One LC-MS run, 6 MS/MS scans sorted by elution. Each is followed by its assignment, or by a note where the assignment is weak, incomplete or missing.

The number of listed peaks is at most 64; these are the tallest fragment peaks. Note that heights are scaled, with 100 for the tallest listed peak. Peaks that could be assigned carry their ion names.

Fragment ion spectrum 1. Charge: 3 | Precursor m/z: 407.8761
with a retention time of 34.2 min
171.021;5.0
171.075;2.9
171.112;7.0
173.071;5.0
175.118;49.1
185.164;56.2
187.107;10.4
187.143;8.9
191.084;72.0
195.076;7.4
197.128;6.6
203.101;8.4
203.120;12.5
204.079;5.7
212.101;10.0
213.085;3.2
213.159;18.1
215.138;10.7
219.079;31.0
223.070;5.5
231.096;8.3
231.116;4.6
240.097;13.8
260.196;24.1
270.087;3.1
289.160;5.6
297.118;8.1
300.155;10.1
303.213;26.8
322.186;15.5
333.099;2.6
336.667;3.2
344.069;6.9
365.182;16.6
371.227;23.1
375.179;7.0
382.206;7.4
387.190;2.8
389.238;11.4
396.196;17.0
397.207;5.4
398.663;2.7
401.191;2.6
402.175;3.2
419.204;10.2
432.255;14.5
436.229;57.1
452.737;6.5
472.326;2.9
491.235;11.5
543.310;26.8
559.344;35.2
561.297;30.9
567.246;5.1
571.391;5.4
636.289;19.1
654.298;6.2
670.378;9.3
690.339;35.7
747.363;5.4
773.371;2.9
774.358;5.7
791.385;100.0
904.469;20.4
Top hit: unknown
Measured neutral mass: 1220.606 Da

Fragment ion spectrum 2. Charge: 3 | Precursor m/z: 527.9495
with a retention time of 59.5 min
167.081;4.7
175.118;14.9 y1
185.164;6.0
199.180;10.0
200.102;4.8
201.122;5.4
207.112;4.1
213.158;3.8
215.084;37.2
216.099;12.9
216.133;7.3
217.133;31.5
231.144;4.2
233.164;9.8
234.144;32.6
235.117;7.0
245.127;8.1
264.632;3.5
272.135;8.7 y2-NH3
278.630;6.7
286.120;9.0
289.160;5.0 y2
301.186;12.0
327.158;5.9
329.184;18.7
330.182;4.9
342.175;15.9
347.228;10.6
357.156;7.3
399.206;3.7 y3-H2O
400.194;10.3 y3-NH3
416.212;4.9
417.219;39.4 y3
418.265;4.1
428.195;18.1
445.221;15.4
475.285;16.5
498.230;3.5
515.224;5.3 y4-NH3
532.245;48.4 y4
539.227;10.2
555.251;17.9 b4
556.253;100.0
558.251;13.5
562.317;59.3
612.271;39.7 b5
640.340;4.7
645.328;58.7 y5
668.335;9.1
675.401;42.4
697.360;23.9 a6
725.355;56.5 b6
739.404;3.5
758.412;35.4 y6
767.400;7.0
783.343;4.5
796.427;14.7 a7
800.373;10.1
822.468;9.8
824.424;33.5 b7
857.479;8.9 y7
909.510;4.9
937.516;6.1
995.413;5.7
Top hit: RPE(+57.02)DGIVLIDQNR, 50%; or RPED(+57.02)GIVLIDQNR, 25%
Positional isomers that this scan does not fully resolve.
Measured neutral mass: 1580.827 Da

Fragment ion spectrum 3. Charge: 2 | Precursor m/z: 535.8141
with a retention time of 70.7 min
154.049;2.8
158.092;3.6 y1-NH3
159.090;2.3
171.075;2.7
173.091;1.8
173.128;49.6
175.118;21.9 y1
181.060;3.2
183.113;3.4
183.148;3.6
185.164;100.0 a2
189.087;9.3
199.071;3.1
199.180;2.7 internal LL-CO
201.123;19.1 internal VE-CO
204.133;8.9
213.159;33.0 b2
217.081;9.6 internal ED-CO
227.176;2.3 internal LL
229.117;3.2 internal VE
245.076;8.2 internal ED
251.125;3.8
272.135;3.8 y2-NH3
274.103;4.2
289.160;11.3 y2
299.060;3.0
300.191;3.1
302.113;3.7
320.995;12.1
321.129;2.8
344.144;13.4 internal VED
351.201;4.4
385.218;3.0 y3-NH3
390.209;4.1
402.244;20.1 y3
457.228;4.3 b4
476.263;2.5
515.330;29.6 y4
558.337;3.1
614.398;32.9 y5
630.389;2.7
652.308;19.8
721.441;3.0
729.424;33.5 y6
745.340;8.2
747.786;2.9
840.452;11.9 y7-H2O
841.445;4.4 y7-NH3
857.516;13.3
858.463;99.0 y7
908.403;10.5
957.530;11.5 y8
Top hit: LVEDVLLNR, 99%
Mods: none
Theoretical neutral mass: 1069.6132 Da
Measured neutral mass: 1069.614 Da
Stretches of unproven order: none

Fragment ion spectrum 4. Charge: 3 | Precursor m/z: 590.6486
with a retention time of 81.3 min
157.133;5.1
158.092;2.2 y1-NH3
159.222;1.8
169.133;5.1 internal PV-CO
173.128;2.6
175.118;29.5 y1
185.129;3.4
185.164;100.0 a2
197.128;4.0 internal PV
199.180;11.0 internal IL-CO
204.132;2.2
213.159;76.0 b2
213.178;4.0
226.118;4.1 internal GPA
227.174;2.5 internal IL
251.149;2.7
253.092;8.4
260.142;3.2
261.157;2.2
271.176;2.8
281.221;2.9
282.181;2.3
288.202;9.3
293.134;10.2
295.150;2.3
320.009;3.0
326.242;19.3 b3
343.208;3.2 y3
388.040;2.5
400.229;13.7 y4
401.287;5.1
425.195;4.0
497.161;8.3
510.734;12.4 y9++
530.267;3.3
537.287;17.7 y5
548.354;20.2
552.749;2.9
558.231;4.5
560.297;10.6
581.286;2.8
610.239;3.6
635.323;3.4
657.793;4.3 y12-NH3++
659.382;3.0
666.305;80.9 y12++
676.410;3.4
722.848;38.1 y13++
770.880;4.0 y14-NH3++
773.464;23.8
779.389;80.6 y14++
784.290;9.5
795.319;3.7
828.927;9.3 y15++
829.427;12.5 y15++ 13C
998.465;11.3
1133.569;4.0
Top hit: LVILPVDQGFEHGPAR + a sodium ion in place of a proton (+21.982 Da) (site open), 90%
Measured neutral mass: 1768.924 Da

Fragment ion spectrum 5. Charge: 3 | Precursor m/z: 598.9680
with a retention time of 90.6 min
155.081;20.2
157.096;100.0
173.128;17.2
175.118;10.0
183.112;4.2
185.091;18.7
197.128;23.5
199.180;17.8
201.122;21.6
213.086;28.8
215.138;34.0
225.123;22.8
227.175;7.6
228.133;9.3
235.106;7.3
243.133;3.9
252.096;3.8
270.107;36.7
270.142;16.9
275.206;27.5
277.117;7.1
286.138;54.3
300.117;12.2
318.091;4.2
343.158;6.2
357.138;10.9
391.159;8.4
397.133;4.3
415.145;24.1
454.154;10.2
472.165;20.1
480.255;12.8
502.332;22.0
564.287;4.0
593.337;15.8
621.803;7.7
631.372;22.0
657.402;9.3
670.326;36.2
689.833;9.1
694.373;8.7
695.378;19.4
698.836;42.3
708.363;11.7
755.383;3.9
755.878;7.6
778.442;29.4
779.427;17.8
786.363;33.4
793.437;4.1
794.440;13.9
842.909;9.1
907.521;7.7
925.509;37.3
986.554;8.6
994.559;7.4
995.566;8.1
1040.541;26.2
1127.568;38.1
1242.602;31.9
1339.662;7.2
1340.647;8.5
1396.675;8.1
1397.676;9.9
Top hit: none found
Measured neutral mass: 1793.882 Da

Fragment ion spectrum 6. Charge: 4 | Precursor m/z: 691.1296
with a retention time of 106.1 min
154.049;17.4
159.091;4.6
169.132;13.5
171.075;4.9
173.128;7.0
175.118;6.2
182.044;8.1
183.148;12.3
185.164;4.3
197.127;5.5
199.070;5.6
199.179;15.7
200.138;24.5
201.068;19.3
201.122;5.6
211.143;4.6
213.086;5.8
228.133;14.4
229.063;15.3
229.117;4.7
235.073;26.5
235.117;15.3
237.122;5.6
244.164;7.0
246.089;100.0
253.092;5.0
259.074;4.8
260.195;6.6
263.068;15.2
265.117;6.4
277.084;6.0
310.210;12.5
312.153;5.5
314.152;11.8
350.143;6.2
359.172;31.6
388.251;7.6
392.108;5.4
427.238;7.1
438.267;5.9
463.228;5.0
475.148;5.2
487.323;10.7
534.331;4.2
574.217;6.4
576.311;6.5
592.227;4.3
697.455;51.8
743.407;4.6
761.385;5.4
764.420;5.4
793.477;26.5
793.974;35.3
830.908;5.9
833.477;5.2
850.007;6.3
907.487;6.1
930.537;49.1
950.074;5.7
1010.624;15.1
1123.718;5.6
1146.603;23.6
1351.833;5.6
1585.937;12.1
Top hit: no reliable match
Measured neutral mass: 2760.489 Da

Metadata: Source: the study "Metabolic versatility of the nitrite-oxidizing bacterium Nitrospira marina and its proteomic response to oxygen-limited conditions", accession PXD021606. The sample was obtained from Nitrospira marina Nb-295. Nitrospira marina Nb-295 genome was analysed and its physiology tested; the proteome was compared between cultures grown at atmospheric O2 (~200 µM) and O2-limiting conditions (~5.6 µM). Cells were harvested in exponential growth from replicate cultures of each treatment and analysed by shotgun proteomics with spectral counting. Sample details: strain: Nb-295; material: cells. Digestion protease: trypsin. MS instrument: Q Exactive.